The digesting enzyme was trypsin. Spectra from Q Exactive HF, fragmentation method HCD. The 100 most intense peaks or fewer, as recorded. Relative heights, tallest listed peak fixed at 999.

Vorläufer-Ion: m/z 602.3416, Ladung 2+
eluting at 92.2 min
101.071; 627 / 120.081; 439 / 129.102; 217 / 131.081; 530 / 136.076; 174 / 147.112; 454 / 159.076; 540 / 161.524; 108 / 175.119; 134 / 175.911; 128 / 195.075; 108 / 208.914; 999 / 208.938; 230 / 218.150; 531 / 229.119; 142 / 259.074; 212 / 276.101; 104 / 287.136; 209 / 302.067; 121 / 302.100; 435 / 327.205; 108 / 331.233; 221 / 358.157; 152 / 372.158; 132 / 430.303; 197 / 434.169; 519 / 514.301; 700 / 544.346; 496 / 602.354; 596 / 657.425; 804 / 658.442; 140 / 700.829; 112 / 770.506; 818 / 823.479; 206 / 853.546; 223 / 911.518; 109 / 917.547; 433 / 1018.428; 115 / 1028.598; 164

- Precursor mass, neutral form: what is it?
  Mass (neutral) 1202.669 Da, computed as (m/z − 1.00728) × 2.

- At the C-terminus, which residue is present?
  Lysine, i.e. K.

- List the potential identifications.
  SAQM[Oxidation]ILNVLAK (99%)

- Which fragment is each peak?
    101.071 imm Q
  129.102 y1-18
  131.081 a2
  147.112 y1
  159.076 b2
  218.150 y2
  276.101 QM[Oxidation] internal
  287.136 b3
  327.205 LNV internal
  331.233 y3
  430.303 y4
  434.169 b4
  544.346 y5
  657.425 y6
  770.506 y7
  853.546 y8-64
  917.547 y8